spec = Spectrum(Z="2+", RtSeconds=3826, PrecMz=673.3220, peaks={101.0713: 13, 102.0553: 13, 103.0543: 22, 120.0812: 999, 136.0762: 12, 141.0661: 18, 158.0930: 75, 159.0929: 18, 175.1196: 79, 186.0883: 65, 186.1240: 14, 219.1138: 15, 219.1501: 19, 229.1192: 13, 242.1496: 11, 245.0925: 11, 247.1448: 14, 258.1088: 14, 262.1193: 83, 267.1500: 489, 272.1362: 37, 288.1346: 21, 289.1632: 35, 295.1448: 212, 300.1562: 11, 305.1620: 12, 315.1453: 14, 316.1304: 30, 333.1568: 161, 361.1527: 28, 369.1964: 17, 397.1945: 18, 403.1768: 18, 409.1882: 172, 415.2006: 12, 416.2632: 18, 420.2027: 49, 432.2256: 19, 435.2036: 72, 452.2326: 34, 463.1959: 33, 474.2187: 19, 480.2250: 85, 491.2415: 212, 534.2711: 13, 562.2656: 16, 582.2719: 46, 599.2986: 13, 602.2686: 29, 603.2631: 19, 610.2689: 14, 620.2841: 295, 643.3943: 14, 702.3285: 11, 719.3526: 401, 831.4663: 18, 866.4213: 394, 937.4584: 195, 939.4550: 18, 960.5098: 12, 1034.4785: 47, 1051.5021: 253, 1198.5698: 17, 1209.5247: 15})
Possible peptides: {"FFNAFVEAMNR": "99%"}
Elemental formula: C62H88N16O16S
Calculated mass: 1344.6285 Da
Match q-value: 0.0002
Observed mass: 1344.629 Da
Order not fixed by the main ion series: none
Peak annotations: 175.1196: y(1)+ +R | 289.1632: y(2)+ +N | 420.2027: y(3)+ +M | 491.2415: y(4)+ +A | 620.2841: y(5)+ +E | 719.3526: y(6)+ +V | 866.4213: y(7)+ +F | 937.4584: y(8)+ +A | 1051.5021: y(9)+ +N | 1198.5698: y(10)+ +F | 295.1448: b(2)+ +FF | 409.1882: b(3)+ +N | 480.2250: b(4)+ +A | 158.0930: y(1)-NH3+ | 272.1362: y(2)-NH3+ | 403.1768: y(3)-NH3+ | 474.2187: y(4)-NH3+ | 602.2686: y(5)-H2O+ | 603.2631: y(5)-NH3+ | 702.3285: y(6)-NH3+ | 1034.4785: y(9)-NH3+ | 463.1959: b(4)-NH3+ | 610.2689: b(5)-NH3+ | 267.1500: a(2)+ | 452.2326: a(4)+ | 186.0883: internal NA | 219.1138: internal AF | 219.1501: internal FV-CO | 229.1192: internal VE | 247.1448: internal FV | 262.1193: internal FN | 300.1562: internal VEA | 333.1568: internal FNA | 432.2256: internal NAFV | 102.0553: immonium E | 120.0812: immonium F

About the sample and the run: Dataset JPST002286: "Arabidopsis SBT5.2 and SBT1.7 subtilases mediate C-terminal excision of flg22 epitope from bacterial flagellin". Apoplastic fluid or o-chlorophenol-extracted culture medium proteins (or gel pieces) reduced with TCEP, alkylated, Lys-C/trypsin digested, C18 desalted; flagellin digests extracted without trypsin. Nano-LC C18, Q Exactive DDA, HCD top10. The proteins had been digested by trypsin. The fragmentation method was HCD, and the measurements were made on Q Exactive.